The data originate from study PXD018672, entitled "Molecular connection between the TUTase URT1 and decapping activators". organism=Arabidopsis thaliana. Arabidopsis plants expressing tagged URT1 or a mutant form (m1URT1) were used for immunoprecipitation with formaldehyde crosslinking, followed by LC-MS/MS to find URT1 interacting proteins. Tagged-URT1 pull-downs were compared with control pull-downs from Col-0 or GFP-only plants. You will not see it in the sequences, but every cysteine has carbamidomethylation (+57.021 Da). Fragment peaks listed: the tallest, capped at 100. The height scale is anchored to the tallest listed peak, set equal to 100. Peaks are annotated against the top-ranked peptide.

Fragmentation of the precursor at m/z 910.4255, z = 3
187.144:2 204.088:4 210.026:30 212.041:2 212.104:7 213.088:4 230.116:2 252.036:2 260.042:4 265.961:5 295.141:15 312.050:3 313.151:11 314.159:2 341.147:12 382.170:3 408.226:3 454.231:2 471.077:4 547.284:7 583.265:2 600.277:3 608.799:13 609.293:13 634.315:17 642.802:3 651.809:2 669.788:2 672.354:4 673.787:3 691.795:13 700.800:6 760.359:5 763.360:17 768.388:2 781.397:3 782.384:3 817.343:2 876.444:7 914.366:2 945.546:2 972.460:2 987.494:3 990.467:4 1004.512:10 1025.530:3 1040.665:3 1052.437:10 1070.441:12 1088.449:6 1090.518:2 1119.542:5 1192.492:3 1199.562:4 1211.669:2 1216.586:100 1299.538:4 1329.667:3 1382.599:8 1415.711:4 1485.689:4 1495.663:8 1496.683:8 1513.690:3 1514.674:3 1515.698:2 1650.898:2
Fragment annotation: {"547.284": "y_5", "634.315": "y_6", "763.360": "y_7", "876.444": "y_8", "1004.512": "y_9", "1119.542": "y_10", "1216.586": "y_11", "608.799": "y_11++", "1329.667": "y_12", "914.366": "b_8", "1088.449": "b_10", "1299.538": "b_12", "700.800": "b_13++", "1513.690": "b_14", "987.494": "y_9-NH3", "1199.562": "y_11-NH3", "600.277": "y_11-NH3++", "672.354": "b_6-H3PO4", "990.467": "b_10-H3PO4", "1070.441": "b_10-H2O", "1382.599": "b_13-H2O", "651.809": "b_13-H3PO4++", "691.795": "b_13-H2O++", "1415.711": "b_14-H3PO4", "1495.663": "b_14-H2O", "1496.683": "b_14-NH3", "1485.689": "a_14", "212.104": "int(PN)", "213.088": "int(PD)", "295.141": "int(PNT-H2O)", "313.151": "int(PNT)", "341.147": "int(PDQ)", "454.231": "int(IPDQ)", "583.265": "int(PDQIE)", "314.159": "int(PNT) iso1", "609.293": "y_11++ iso1", "1514.674": "b_14 iso1", "1515.698": "b_14 iso2"}
Proposed peptide: LMTRTS[Phospho]GSSSPNTIPDQIESPTSSR
Reliability: 0.25
Alternatives: LMTRT[Phospho]SGSSSPNTIPDQIESPTSSR, 0.20; LMT[Phospho]RTSGSSSPNTIPDQIESPTSSR, 0.20; LMTRTSGS[Phospho]SSPNTIPDQIESPTSSR, 0.15; another sequence or form, 0.20
Organism: Arabidopsis thaliana